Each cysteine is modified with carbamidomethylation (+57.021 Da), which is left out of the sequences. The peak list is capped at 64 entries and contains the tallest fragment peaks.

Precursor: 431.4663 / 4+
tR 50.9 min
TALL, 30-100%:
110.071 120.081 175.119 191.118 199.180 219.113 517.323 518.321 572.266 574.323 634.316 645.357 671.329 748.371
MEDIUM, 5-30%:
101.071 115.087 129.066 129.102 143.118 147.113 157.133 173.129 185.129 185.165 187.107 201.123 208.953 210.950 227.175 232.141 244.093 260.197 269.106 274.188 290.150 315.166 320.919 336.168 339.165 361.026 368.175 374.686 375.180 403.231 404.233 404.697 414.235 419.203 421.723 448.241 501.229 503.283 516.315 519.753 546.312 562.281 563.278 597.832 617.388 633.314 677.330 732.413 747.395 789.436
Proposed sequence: AAKDDALVMHPGPMNR [0.90]
Mods: none; Monoisotopic mass: 1721.8341 Da; Precursor error: +1.1 ppm; Intensity explained: 19%; Backbone bonds with an ion: 6 of 15
Fragment ions: 671.329 y6; 110.071 imm. H; 572.266 b6; 175.119 y1; 519.753 y9(2+); 336.168 y6(2+); 404.697 y7(2+); 501.229 b5; 115.087 a2
Likely co-fragmented peptide: AFAAGADLK [z=2] - 147.113 y1; 219.113 b2; 260.197 y2; 290.150 b3; 503.283 y5; 574.323 y6; 645.357 y7

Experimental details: Cleaved with trypsin. Setup: Orbitrap Exploris 480, HCD.